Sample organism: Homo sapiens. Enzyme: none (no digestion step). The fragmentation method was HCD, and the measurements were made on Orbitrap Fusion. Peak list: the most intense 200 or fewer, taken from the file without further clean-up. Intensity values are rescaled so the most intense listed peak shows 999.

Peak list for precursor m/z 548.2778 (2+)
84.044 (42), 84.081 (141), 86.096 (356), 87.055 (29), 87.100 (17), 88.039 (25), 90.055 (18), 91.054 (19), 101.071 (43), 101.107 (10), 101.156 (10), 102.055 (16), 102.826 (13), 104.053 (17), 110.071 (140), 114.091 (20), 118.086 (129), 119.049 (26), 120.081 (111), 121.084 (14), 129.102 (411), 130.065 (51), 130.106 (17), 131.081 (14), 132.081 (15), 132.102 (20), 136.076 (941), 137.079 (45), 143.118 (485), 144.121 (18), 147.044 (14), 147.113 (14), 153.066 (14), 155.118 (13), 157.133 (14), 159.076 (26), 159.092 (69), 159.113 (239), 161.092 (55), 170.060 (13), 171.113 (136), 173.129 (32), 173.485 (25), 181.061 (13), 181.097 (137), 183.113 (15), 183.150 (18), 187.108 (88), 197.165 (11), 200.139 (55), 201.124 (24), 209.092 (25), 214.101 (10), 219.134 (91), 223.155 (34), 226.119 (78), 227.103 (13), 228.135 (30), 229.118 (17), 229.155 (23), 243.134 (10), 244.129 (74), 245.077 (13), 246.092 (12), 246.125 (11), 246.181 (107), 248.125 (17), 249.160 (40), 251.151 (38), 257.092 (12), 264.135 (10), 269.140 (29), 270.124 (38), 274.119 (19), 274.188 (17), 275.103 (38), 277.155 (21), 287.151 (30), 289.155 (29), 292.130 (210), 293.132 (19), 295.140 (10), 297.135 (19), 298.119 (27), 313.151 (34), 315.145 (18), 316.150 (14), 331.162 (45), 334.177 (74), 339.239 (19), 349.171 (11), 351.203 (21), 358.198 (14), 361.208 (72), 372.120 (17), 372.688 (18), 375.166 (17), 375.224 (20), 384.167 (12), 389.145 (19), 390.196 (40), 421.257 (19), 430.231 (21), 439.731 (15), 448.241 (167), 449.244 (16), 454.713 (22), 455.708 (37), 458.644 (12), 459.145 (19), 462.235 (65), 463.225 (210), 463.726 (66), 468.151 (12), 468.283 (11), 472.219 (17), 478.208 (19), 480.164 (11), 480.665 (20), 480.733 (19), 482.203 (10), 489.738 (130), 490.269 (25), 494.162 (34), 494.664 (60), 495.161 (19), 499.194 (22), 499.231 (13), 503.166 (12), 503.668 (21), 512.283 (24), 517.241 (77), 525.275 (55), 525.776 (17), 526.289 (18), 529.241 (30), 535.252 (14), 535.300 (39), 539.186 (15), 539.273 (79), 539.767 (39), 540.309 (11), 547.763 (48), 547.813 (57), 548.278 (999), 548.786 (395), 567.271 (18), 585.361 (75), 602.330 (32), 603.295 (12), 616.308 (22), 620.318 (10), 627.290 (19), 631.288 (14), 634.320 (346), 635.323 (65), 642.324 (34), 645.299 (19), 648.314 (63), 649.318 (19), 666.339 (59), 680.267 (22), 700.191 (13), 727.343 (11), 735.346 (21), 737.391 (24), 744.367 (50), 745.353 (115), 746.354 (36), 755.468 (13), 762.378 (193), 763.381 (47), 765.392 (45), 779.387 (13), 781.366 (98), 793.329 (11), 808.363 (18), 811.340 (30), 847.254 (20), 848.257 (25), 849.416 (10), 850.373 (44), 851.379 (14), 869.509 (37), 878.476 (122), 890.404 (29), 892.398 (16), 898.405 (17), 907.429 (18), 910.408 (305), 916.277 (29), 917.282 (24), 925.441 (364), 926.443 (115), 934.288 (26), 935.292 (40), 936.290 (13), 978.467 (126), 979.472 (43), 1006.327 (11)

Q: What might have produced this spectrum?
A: GLYQWSDKV
Match confidence: very strong, 99%
Alternatives: nothing close

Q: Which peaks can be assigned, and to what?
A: imm. Q-NH3 (84.044); imm. K-NH3 (84.081); imm. L/I (86.096); imm. L/I 13C (87.100); imm. D (88.039); imm. Q (101.071); imm. K (101.107); y1 (118.086); imm. Y (136.076); imm. Y 13C (137.079); a2 (143.118); a2 13C (144.121); imm. W (159.092); b2 (171.113); y2-NH3 (229.155); int DK (244.129); int WS-CO (246.125); y2 (246.181); int LY-CO (249.160); int YQ-CO (264.135); int WS (274.119); int LY (277.155); int QW-CO (287.151); int YQ (292.130); int YQ 13C (293.132); int SDK-H2O (313.151); int QW (315.145); int SDK (331.162); b3 (334.177); y3 (361.208); y6-H2O++ (372.688); int WSD (389.145); y4-H2O (430.231); y4 (448.241); y4 13C (449.244); y7-NH3++ (454.713); b4 (462.235); y7++ (463.225); y7++ 13C (463.726); int YQW (478.208); b8-H2O++ (480.733); b8++ (489.738); int WSDK (517.241); precursor-H2O++ (539.273); precursor-NH3++ (539.767); precursor++ (548.278); y5-H2O (616.308); a5 (620.318); b5-NH3 (631.288); y5 (634.320); y5 13C (635.323); b5 (648.314); b5 13C (649.318); b6 (735.346); y6-H2O (744.367); y6-NH3 (745.353); y6-NH3 13C (746.354); y6 (762.378); y6 13C (763.381); b7 (850.373); b7 13C (851.379); y7-H2O (907.429); y7 (925.441); y7 13C (926.443); b8 (978.467); b8 13C (979.472)

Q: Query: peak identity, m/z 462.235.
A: m/z 462.235 = b4; the first 4 residues (GLYQ), charge 1+.

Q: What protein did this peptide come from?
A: Leishmanolysin-like peptidase (LMLN, Q96KR4), residues 304 to 312.

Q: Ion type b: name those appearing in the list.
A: b2, b3, b4, b5, b6, b7 and b8.